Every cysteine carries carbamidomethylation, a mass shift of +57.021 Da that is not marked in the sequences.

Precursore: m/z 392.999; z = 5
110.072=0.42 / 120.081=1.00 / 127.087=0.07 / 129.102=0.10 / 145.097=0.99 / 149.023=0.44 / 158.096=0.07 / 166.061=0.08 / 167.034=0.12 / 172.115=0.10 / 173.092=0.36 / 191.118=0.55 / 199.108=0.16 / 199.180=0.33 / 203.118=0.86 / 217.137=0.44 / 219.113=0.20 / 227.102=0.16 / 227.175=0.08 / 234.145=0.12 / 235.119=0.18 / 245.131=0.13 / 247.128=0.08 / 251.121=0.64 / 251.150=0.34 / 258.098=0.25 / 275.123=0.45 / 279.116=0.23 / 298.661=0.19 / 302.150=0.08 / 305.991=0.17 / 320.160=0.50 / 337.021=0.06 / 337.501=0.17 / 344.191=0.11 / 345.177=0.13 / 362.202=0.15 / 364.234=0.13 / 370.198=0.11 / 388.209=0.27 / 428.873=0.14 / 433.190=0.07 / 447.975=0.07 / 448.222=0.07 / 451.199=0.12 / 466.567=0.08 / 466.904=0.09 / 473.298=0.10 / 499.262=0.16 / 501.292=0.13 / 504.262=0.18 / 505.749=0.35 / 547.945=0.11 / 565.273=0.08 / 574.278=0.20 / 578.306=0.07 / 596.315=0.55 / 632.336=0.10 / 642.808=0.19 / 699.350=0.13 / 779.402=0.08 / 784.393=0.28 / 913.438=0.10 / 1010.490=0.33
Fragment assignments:
110.072  H immonium
120.081  F immonium
129.102  y1-18
145.097  a2
173.092  b2
191.118  internal-AF-28
199.108  internal-TP
199.180  internal-II-28
217.137  internal-MI-28
219.113  internal-AF
227.102  internal-PE
227.175  internal-II
234.145  y2
235.119  internal-HP
245.131  internal-MI
247.128  internal-HH-28
251.121  internal-FM-28
251.150  internal-IH
275.123  internal-HH
279.116  internal-FM
298.661  y5(2+)
302.150  b3-18
320.160  b3
337.501  y9(3+)
344.191  y3-18
345.177  y3-17
362.202  y3
364.234  internal-IIH
388.209  internal-IHH
428.873  y11(3+)
433.190  b4-18
448.222  y8-18(2+)
451.199  b4
466.567  y12(3+)
466.904  y12(3+) M+1
499.262  y4
501.292  internal-IIHH
504.262  y13(3+)
505.749  y9(2+)
547.945  y14(3+)
565.273  y10-18(2+)
574.278  y10(2+)
578.306  y5-18
596.315  y5
642.808  y11(2+)
699.350  y12(2+)
784.393  y7
913.438  y8
1010.490  y9
Proposed peptide: TAFMIIHHPESTPHQSK (prob. 99%)
Calculated monoisotopic mass: 1959.9625 Da | Protein: Beta-taxilin (TXLNB, Q8N3L3) | Protein positions: 505-521 | Organism: Homo sapiens

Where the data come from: Taxon: Homo sapiens. MS/MS fragmentation: HCD.